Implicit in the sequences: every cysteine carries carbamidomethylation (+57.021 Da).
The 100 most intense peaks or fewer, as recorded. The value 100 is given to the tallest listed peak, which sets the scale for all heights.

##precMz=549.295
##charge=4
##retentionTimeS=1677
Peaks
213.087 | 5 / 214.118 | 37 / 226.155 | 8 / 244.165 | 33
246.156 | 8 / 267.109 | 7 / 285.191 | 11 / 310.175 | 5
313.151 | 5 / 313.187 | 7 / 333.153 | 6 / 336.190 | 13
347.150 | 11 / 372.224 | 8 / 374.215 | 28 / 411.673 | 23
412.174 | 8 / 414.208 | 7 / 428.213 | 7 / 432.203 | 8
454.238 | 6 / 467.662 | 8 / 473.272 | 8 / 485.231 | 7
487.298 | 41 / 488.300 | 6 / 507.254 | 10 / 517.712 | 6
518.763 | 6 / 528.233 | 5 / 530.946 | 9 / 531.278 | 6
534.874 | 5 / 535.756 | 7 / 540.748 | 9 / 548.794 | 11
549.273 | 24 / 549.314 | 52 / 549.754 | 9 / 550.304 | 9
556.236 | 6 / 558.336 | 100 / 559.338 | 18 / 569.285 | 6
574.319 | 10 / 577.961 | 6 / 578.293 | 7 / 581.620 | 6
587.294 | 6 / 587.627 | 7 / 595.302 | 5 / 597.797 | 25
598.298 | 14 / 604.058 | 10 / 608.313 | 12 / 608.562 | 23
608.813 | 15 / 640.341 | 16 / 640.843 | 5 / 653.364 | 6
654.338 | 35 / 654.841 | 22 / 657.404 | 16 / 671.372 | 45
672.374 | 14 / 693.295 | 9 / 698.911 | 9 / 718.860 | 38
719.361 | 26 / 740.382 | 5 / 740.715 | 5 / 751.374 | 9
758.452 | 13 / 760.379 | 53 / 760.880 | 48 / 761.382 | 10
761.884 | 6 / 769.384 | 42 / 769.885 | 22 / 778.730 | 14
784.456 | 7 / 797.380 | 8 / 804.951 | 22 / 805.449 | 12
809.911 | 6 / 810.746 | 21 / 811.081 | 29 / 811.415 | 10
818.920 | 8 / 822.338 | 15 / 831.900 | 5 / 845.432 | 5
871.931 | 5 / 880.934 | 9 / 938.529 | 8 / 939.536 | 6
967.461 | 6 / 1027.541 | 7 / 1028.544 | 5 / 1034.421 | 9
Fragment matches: 246.156 (y2 +AR) | 374.215 (y3 +Q) | 487.298 (y4 +I) | 558.336 (y5 +A) | 657.404 (y6 +V) | 758.452 (y7 +T) | 414.208 (b4) | 454.238 (b8 2+) | 518.763 (b9 2+ +E) | 569.285 (b10 2+ +T) | 597.797 (b11 2+ +G) | 654.338 (b12 2+ +I) | 718.860 (b13 2+ +E) | 769.384 (b14 2+ +T) | 818.920 (b15 2+ +V) | 760.379 (b14-H2O 2+) | 809.911 (b15-H2O 2+) | 845.432 (b16-H2O 2+) | 267.109 (internal-HE) | 313.187 (internal-AIQ) | 488.300 (y4 iso1) | 559.338 (y5 iso1) | 598.298 (b11 2+ iso1) | 654.841 (b12 2+ iso1) | 719.361 (b13 2+ iso1) | 760.880 (b14-H2O 2+ iso1) | 761.382 (b14-H2O 2+ iso2) | 761.884 (b14-H2O 2+ iso3) | 769.885 (b14 2+ iso1)
Putative peptide: RAADKEVHETGIETVAIQAR
Match probability: 99%
Close rivals: n/a
Explained intensity: 44%; Bonds covered: 12 of 19; Protein match: HIG1 domain-containing protein (CTHT_0048130, G0SAX4); Organism: Chaetomium thermophilum

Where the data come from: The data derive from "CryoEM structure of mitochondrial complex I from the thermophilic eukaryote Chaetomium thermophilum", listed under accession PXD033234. The biological material was derived from Thermochaetoides thermophila. Mitochondrial complex I was purified from the thermophilic fungus Chaetomium thermophilum for a cryo-EM structure study. A single proteomic run checks the protein composition of the purified complex. Sample details: material: purified mitochondrial complex I. Proteins were digested with trypsin. The instrument was Orbitrap Fusion Lumos, and the fragmentation method was HCD.